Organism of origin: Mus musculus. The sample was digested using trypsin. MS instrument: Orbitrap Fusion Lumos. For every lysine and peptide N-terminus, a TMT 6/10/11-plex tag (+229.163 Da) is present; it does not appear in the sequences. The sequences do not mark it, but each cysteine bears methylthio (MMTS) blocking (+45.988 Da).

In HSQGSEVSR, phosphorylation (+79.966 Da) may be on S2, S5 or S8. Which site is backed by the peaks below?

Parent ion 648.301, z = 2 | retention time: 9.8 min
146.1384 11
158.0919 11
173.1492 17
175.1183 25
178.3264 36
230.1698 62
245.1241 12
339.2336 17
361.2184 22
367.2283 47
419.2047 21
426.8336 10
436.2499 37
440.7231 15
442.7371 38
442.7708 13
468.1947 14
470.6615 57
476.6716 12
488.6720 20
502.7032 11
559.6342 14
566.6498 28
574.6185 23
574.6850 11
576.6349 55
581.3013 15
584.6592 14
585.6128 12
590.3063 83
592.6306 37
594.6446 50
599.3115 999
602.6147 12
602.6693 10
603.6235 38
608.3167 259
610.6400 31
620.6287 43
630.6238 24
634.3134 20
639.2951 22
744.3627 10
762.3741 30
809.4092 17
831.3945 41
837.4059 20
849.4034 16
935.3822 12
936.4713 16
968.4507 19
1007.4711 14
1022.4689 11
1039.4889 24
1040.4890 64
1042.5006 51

A fit to y6 at 634.3134 and y7 at 762.3741 is obtained with S2 and not with S5. Ion evidence (y3 at 361.2184, y6 at 634.3134 and y7 at 762.3741) fits S2, not S8. The modification lies on S2, hence HS[Phospho]QGSEVSR.

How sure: confident
Fragment matches: 599.3115 precursor-H3PO4++, 230.1698 tag ion, 367.2283 b1, 831.3945 y8-H3PO4, 436.2499 b2-H3PO4, 762.3741 y7, 175.1183 y1, 639.2951 precursor-H2O++, 361.2184 y3, 419.2047 b6-H3PO4++, 634.3134 y6, 837.4059 b6-H3PO4, 339.2336 a1, 936.4713 b7-H3PO4, 468.1947 b6++, 935.3822 b6, 245.1241 y2-NH3, 158.0919 y1-NH3, 744.3627 y7-H2O